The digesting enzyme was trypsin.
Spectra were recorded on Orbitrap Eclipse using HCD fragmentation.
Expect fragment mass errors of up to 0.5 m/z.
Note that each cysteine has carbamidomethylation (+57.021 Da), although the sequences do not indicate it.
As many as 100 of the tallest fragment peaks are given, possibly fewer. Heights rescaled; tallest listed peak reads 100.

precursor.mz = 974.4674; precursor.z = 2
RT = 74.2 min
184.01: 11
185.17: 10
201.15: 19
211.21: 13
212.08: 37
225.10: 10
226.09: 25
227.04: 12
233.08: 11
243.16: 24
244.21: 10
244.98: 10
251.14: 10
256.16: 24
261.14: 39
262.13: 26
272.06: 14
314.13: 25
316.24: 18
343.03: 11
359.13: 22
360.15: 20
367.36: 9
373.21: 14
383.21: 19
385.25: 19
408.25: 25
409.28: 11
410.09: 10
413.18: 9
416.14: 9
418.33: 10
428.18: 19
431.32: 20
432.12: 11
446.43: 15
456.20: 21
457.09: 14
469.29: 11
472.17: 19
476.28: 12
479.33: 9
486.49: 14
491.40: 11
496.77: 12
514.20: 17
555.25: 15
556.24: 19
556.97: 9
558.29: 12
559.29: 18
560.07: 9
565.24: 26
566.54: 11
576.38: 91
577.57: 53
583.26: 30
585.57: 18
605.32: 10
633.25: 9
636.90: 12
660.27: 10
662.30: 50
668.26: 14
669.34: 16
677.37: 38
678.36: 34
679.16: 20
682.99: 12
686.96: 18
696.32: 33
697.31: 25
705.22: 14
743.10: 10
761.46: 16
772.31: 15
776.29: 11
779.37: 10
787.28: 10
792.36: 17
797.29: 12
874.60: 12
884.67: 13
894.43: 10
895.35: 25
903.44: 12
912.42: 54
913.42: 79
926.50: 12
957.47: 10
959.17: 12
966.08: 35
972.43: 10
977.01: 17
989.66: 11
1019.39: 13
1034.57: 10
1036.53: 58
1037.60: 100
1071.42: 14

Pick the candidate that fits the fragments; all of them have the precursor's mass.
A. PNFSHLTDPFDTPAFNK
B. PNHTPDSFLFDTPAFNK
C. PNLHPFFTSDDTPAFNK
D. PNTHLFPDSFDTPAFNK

Best fit: A
b and y ions that find a matching peak: 17 for A, 9 for B, 9 for C and 9 for D.

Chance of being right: 0.99
Peak assignments: 184.01 [a2], 212.08 [b2], 243.16 [y2-H2O], 261.14 [y2], 359.13 [b3], 408.25 [y3], 428.18 [b4-H2O], 479.33 [y4], 555.25 [a5], 558.29 [y5-H2O], 559.29 [y5-NH3], 565.24 [b5-H2O], 576.38 [y5 or y10++], 583.26 [b5], 677.37 [y6], 696.32 [b6], 779.37 [b7-H2O], 792.36 [y7], 894.43 [b8-H2O], 895.35 [b8-NH3], 912.42 [b8], 1036.53 [y9]